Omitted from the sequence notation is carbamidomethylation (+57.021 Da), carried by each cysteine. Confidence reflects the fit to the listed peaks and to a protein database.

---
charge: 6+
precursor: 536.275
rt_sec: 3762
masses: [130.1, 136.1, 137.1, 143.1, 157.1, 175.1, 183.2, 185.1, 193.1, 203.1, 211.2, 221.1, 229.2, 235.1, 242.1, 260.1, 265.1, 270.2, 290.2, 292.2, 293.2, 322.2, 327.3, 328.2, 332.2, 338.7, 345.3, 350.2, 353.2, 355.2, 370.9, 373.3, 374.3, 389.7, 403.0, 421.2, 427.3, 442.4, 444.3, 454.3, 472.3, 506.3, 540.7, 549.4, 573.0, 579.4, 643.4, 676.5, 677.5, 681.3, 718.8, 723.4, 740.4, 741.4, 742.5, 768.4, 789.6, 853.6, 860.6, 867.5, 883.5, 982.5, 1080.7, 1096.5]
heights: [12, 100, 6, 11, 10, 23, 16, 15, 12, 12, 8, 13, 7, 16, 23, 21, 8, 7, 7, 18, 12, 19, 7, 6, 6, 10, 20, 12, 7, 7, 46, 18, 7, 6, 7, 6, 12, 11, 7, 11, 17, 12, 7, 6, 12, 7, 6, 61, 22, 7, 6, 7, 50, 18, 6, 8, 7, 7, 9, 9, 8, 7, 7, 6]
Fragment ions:
imm. Y	136.1
y(1)-18	157.1
y(1) or a(2)	175.1
b(2)-18	185.1
b(2)	203.1
b(3)-18	242.1
b(3)	260.1
y(2)	322.2
a(4)	345.3
b(4)-18	355.2
y(6)(2+)	370.9
b(4)	373.3
y(7)(2+)	427.3
a(5)	444.3
b(5)-18	454.3
b(5)	472.3
y(4)	506.3
y(10)(2+)	573.0
y(5)	643.4
y(6)-17	723.4
y(6)	740.4
y(6) isotope	741.4
y(7)	853.6
Candidates, best first: {"TTGIVLDSGDGVTHNVPIYEGYALPHAIM(+15.99)R": "90%"}
Modifications: oxidation on M29; Theoretical neutral mass: 3211.5972 Da; Measured neutral mass: 3211.606 Da

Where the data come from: Organism(s): Homo sapiens. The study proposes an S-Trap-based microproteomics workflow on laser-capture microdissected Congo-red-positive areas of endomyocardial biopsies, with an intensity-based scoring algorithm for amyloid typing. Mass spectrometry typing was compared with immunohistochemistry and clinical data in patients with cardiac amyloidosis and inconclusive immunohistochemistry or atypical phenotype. Congo-red-stained endomyocardial biopsy sections; amyloid-rich areas laser-capture microdissected; S-Trap trypsin digestion; label-free nanoLC-MS/MS on Orbitrap Fusion. Conditions of this sample: material: endomyocardial biopsy, amyloid-rich microdissected area; clinical group: cardiac amyloidosis; extract: S-Trap tryptic digest. Proteins were digested with trypsin. Run on Orbitrap Fusion, fragmented with HCD. The fragment scans are low resolution (about ±0.5 m/z).